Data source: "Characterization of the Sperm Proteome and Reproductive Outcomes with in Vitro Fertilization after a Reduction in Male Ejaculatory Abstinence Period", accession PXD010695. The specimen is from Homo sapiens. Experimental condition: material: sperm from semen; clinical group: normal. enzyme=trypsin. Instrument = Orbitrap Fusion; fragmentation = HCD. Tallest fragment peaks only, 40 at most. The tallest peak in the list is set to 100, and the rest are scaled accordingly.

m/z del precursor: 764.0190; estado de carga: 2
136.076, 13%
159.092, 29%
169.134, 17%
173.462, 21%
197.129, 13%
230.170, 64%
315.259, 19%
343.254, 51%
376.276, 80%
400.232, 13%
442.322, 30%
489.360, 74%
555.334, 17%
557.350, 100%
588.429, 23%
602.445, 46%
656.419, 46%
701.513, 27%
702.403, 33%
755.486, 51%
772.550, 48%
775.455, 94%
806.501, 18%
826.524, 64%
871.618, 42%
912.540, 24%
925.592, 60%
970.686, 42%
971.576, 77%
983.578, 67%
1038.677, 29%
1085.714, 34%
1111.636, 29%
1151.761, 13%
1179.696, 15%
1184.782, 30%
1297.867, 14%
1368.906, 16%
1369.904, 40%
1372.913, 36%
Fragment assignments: y1 +K[+229.1629] (376.28) | y2 +L (489.36) | y3 +I (602.45) | y4 +V (701.51) | y5 +A (772.55) | y6 +V (871.62) | y7 +V (970.69) | y8 +D (1085.71) | y9 +V (1184.78) | b1 +[+229.1629]-L (343.25) | b2 +V (442.32) | b3 +D (557.35) | b4 +V (656.42) | b5 +V (755.49) | b6 +A (826.52) | b7 +V (925.59) | b8 +I (1038.68) | b9 +L (1151.76) | a1 (315.26) | intact tag (230.17)
Top candidate: [+229.1629]-LVDVVAVILK[+229.1629]
Assignment confidence: high, 99%
Modifications: a TMT 6/10/11-plex tag on the N-terminus and a TMT 6/10/11-plex tag on K10
Calculated monoisotopic mass: 1526.0213 Da
Matched intensity: 61%
Bonds covered: 9 of 9
From protein: Tubulin-specific chaperone D (TBCD, Q9BTW9)
Position in protein: 437-446
Organism: Homo sapiens
Observed mass: 1526.023 Da
Order not fixed by the main ion series: none